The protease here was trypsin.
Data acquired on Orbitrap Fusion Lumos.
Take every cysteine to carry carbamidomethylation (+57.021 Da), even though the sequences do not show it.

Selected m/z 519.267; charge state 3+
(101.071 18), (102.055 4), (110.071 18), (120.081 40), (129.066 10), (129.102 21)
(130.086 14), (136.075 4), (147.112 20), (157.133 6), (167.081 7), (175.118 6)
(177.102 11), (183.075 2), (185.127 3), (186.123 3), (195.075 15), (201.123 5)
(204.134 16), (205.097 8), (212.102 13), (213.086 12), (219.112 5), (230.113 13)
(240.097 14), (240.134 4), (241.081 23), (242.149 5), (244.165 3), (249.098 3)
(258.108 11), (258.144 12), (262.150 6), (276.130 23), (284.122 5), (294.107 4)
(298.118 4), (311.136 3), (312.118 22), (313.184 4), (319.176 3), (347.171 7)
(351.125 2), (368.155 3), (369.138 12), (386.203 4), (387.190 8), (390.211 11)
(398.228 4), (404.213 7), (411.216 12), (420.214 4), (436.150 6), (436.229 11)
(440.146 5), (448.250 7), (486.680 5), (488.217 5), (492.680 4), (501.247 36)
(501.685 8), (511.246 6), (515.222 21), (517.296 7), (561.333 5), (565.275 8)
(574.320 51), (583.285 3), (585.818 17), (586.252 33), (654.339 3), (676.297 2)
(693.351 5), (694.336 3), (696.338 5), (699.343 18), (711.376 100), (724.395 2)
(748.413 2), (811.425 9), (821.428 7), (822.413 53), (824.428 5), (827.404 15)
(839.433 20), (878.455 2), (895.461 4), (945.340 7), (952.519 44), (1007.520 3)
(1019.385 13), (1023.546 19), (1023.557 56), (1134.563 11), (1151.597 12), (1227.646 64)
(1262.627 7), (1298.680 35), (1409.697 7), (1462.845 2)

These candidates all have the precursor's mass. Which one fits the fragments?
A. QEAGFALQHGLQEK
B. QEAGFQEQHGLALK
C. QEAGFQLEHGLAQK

The answer is QEAGFALQHGLQEK, option A. Ion types: b and y; matched: 12 for A, 8 for B and 8 for C.

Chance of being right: 99%
Peak annotations: 147.112 (y1); 404.213 (y3); 517.296 (y4); 574.320 (y5); 711.376 (y6); 839.433 (y7); 952.519 (y8); 1023.557 (y9); 585.818 (y10^2); 1227.646 (y11); 1298.680 (y12); 258.108 (b2); 129.102 (y1-H2O); 130.086 (y1-NH3); 258.144 (y2-H2O); 386.203 (y3-H2O); 387.190 (y3-NH3); 821.428 (y7-H2O); 822.413 (y7-NH3); 411.216 (y7-H2O^2); 240.097 (b2-H2O); 241.081 (b2-NH3); 311.136 (b3-H2O); 312.118 (b3-NH3); 368.155 (b4-H2O); 369.138 (b4-NH3); 515.222 (b5-H2O); 699.343 (b7-H2O); 827.404 (b8-H2O); 511.246 (b10-H2O^2); 1134.563 (b11-H2O); 1262.627 (b12-H2O); 696.338 (b13-H2O^2); 101.071 (a1); 230.113 (a2); 129.066 (AG internal); 157.133 (AL-CO internal); 177.102 (GF-CO internal); 185.127 (AL internal); 205.097 (GF internal); 219.112 (FA internal); 242.149 (LQ internal); 313.184 (ALQ internal); 347.171 (AGFA internal); 436.229 (LQHG internal); 102.055 (immonium E); 110.071 (immonium H); 120.081 (immonium F)